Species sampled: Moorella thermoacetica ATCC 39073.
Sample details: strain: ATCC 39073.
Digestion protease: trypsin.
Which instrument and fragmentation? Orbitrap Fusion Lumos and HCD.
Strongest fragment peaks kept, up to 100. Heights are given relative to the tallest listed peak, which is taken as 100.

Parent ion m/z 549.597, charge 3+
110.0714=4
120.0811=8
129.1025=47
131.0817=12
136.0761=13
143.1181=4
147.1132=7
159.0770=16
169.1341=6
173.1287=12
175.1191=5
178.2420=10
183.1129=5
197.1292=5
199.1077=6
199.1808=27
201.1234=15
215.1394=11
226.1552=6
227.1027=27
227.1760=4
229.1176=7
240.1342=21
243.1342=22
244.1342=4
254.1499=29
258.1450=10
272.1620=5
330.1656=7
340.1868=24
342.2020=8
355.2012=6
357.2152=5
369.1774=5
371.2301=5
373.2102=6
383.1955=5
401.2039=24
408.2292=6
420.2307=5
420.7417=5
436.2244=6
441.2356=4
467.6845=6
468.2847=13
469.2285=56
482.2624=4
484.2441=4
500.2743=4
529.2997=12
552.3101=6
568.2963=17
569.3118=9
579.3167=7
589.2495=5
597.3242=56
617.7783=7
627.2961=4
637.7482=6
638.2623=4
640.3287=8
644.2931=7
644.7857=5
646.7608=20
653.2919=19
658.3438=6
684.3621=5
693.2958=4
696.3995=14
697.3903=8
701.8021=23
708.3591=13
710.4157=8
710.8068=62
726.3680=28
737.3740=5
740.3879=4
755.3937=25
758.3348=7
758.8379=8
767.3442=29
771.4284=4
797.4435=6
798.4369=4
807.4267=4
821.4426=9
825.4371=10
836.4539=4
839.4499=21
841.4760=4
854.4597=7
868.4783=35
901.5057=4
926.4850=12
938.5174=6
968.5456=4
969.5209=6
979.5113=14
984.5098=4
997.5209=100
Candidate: no reliable match
Precursor neutral mass: 1645.769 Da